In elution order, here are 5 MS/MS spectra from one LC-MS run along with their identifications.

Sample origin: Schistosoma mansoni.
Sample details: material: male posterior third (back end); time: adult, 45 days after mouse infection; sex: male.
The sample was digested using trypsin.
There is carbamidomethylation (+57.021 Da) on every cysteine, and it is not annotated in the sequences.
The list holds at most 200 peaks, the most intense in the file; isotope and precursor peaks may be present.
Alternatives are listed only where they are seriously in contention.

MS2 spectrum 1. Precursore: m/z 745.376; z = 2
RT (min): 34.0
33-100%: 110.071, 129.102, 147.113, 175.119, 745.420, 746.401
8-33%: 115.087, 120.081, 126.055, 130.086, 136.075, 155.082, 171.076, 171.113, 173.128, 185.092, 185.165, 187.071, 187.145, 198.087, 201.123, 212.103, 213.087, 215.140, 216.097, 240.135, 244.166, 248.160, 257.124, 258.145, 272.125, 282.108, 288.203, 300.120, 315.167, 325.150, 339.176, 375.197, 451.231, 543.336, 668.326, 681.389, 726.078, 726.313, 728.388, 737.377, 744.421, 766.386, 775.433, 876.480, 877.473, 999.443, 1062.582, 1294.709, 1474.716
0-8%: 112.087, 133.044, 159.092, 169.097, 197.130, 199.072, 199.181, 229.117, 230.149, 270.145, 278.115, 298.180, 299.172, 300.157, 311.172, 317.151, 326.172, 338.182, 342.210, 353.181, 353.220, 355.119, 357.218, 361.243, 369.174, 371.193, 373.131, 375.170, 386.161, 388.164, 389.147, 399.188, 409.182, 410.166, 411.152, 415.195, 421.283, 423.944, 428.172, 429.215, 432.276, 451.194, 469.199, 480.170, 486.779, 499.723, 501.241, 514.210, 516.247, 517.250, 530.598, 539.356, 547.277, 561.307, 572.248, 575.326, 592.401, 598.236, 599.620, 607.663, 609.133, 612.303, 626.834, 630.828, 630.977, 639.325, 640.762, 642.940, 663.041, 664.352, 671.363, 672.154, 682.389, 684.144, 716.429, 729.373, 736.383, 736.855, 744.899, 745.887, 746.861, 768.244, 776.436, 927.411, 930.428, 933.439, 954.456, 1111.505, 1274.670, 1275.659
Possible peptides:
1. QSPDSVTSQQAITK	secure
Mods: none
Peak assignments: 147.11 = y1, 248.16 = y2, 361.24 = y3, 432.28 = y4, 775.43 = y7, 876.48 = y8, 1062.58 = y10, 1274.67 = y12, 216.10 = b2, 428.17 = b4, 930.43 = b9, 129.10 = y1-H2O, 130.09 = y1-NH3, 230.15 = y2-H2O, 671.36 = y6-NH3, 198.09 = b2-H2O, 199.07 = b2-NH3, 410.17 = b4-H2O, 411.15 = b4-NH3, 1111.51 = b11-H2O, 736.38 = p-H2O²⁺, 736.86 = p-NH3²⁺, 776.44 = y7 13C

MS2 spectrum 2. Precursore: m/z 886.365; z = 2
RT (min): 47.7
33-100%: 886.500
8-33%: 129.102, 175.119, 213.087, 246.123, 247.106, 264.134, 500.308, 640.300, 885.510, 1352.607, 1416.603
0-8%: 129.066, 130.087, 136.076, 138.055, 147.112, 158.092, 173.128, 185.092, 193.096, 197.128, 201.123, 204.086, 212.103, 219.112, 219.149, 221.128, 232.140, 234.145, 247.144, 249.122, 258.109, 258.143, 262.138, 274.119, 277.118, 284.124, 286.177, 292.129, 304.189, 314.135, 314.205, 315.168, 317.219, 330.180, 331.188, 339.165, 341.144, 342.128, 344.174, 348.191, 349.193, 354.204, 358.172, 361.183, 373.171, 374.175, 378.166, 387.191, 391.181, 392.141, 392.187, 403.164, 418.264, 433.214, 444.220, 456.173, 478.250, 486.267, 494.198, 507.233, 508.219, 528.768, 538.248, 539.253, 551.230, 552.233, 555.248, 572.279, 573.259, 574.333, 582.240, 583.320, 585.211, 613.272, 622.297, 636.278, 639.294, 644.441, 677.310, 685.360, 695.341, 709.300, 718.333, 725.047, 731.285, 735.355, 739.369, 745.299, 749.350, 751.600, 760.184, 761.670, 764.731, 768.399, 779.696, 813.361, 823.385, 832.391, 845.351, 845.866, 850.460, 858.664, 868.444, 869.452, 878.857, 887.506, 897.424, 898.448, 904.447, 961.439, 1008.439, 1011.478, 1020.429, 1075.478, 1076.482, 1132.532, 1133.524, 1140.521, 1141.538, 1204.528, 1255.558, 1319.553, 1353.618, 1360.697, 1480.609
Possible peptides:
1. QYPDENEM(ox)IQM(ox)EGR	secure
Mods: oxidation on M8 and oxidation on M11
Peak assignments: 175.12 = y1, 232.14 = y2, 361.18 = y3, 508.22 = y4, 636.28 = y5, 1480.61 = y12, 292.13 = b2, 158.09 = y1-NH3, 444.22 = y4-CH4SO, 572.28 = y5-CH4SO, 685.36 = y6-CH4SO, 961.44 = y8-CH4SO, 1075.48 = y9-CH4SO, 1204.53 = y10-CH4SO, 1319.55 = y11-CH4SO, 1416.60 = y12-CH4SO, 274.12 = b2-H2O, 264.13 = a2, 136.08 = Y immonium, 1076.48 = y9-CH4SO 13C

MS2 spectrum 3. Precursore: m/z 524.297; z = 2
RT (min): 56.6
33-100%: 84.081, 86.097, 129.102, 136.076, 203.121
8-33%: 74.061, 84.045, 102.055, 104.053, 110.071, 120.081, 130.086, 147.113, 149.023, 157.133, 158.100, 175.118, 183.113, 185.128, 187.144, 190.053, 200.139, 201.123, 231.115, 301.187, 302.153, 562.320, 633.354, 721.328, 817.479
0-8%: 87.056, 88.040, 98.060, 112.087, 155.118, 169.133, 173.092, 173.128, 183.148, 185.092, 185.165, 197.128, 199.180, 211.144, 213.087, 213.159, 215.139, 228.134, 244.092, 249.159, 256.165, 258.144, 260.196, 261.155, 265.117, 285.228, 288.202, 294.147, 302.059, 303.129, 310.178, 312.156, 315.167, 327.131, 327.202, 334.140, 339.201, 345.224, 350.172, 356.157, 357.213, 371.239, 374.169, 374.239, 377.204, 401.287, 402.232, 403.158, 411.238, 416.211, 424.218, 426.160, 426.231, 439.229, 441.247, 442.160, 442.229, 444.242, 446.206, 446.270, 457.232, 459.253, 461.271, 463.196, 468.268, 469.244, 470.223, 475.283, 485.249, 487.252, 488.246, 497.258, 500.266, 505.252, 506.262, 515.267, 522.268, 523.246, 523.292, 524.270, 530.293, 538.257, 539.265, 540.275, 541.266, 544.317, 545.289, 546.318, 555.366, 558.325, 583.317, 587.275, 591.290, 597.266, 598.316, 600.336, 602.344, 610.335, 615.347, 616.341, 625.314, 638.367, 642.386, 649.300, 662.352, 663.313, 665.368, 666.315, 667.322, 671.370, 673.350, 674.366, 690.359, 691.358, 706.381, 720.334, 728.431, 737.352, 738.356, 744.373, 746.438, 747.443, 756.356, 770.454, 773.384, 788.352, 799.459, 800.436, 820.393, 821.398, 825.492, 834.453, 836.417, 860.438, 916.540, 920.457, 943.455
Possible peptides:
1. MVALATSNLK	secure
Mods: none
Peak assignments: 147.11 = y1, 260.20 = y2, 374.24 = y3, 461.27 = y4, 562.32 = y5, 633.35 = y6, 746.44 = y7, 817.48 = y8, 916.54 = y9, 231.12 = b2, 302.15 = b3, 129.10 = y1-H2O, 130.09 = y1-NH3, 357.21 = y3-NH3, 444.24 = y4-NH3, 545.29 = y5-NH3, 615.35 = y6-H2O, 728.43 = y7-H2O, 799.46 = y8-H2O, 468.27 = b5-H2O, 203.12 = a2, 256.17 = internal-ALA, 303.13 = internal-TSN, 315.17 = internal-SNL, 374.17 = internal-ATSN, 416.21 = internal-TSNL, 74.06 = T immonium, 84.08 = K-NH3 immonium, 86.10 = L/I immonium, 87.06 = N immonium, 104.05 = M immonium, 747.44 = y7 13C

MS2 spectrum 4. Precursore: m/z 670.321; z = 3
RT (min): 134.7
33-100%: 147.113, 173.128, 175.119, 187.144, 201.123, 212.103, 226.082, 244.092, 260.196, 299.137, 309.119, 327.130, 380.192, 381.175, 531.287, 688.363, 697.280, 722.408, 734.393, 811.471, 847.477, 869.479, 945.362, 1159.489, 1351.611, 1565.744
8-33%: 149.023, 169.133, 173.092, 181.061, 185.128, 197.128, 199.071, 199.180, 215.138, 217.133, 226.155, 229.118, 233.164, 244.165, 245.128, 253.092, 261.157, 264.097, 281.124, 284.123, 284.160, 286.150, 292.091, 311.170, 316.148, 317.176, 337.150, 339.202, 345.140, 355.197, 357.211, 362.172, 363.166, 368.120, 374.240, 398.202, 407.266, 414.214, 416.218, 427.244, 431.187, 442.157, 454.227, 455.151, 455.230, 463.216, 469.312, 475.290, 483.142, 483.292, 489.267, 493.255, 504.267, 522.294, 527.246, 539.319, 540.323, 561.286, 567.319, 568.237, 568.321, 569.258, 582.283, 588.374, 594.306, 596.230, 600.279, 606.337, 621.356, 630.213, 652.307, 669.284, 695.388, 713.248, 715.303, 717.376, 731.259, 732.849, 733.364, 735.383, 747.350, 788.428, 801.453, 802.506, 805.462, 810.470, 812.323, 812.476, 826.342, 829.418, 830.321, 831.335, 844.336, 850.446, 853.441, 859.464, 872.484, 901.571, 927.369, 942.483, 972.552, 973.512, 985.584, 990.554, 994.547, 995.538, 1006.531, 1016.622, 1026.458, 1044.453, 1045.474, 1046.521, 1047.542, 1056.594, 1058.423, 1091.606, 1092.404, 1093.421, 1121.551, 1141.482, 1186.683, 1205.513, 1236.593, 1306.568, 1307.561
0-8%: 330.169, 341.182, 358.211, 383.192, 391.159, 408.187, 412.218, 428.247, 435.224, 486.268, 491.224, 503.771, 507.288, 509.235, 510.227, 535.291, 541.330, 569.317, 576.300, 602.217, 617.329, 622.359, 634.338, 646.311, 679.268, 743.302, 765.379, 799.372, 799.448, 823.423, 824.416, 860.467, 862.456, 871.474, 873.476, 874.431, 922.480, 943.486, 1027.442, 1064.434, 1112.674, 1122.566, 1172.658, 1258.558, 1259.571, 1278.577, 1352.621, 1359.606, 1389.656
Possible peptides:
1. ENTVTIDDDHFTVDFIK	secure
Mods: none
Peak assignments: 147.11 = y1, 260.20 = y2, 407.27 = y3, 522.29 = y4, 621.36 = y5, 722.41 = y6, 869.48 = y7, 1006.53 = y8, 503.77 = y8²⁺, 1121.55 = y9, 561.29 = y9²⁺, 1236.59 = y10, 1351.61 = y11, 732.85 = y12²⁺, 1565.74 = y13, 244.09 = b2, 345.14 = b3, 874.43 = y15-H2O²⁺, 226.08 = b2-H2O, 327.13 = b3-H2O, 527.25 = b5-H2O, 316.15 = internal-TVD, 362.17 = internal-VDF, 368.12 = internal-DDH, 463.22 = internal-FTVD, 483.14 = internal-DDDH, 622.36 = y5 13C, 1352.62 = y11 13C

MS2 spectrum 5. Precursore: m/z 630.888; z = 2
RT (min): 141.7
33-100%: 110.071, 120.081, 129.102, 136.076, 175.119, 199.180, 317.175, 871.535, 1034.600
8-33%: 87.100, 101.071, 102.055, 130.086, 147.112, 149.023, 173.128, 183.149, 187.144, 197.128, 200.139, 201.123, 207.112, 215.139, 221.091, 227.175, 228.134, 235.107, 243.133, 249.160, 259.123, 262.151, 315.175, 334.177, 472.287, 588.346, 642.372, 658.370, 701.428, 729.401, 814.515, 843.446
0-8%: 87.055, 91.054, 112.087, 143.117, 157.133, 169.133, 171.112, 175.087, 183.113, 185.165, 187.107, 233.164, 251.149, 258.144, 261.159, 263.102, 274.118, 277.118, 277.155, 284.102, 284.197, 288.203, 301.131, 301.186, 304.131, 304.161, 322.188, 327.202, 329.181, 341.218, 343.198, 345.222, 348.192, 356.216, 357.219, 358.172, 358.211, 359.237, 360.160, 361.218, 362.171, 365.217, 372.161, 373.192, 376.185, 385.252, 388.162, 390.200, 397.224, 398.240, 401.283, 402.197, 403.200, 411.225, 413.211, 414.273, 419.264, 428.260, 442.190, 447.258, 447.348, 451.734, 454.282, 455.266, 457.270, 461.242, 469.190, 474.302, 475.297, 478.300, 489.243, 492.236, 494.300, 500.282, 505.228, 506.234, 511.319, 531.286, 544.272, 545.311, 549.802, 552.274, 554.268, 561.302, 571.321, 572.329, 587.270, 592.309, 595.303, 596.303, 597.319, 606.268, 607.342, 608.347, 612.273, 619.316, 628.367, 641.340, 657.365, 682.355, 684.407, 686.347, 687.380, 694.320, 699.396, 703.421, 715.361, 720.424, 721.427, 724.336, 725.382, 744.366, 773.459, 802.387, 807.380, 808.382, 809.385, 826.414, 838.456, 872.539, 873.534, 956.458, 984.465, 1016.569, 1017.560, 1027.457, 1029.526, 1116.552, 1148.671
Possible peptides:
1. IIYGLINIVSR	secure
Mods: none
Peak assignments: 175.12 = y1, 262.15 = y2, 361.22 = y3, 474.30 = y4, 588.35 = y5, 701.43 = y6, 814.52 = y7, 871.54 = y8, 1034.60 = y9, 227.18 = b2, 447.26 = b4, 457.27 = y4-NH3, 571.32 = y5-NH3, 684.41 = y6-NH3, 199.18 = a2, 419.26 = a4, 284.20 = internal-GLI, 327.20 = internal-NIV, 334.18 = internal-IYG, 341.22 = internal-LIN, 398.24 = internal-GLIN, 87.06 = N immonium, 112.09 = R-NH3 immonium, 136.08 = Y immonium, 572.33 = y5-NH3 13C, 872.54 = y8 13C